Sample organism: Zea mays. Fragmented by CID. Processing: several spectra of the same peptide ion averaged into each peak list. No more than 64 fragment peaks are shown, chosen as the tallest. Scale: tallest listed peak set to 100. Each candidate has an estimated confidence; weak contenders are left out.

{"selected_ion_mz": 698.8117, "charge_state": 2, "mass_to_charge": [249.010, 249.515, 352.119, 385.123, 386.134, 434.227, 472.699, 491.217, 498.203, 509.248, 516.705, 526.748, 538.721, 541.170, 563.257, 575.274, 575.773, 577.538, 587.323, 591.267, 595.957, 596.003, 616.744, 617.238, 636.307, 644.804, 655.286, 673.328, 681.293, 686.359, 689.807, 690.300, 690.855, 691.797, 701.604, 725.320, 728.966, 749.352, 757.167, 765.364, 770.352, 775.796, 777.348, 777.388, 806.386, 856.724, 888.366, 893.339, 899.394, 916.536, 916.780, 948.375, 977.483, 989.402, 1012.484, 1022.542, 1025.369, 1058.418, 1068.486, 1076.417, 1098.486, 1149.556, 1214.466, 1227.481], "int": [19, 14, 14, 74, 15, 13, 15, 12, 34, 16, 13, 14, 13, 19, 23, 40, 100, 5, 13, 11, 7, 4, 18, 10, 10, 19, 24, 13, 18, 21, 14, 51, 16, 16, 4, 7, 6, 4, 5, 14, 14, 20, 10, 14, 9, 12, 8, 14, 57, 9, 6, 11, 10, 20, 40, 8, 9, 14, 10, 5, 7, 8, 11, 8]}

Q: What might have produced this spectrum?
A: SC(+57.02)HIENFTSSSK
Est. probability: 0.99

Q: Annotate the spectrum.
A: b_3 (385.123); b_4 (498.203); y_5 (509.248); b_9++ (538.721); y_10++ (575.274); b_11-H2O++ (616.744); b_11-NH3++ (617.238); y_11++ (655.286); precursor-H2O++ (689.807); precursor-NH3++ (690.300); y_7 (770.352); b_7 (888.366); y_8 (899.394); b_8 (989.402); y_9 (1012.484); b_9-H2O (1058.418); b_9 (1076.417); y_10 (1149.556)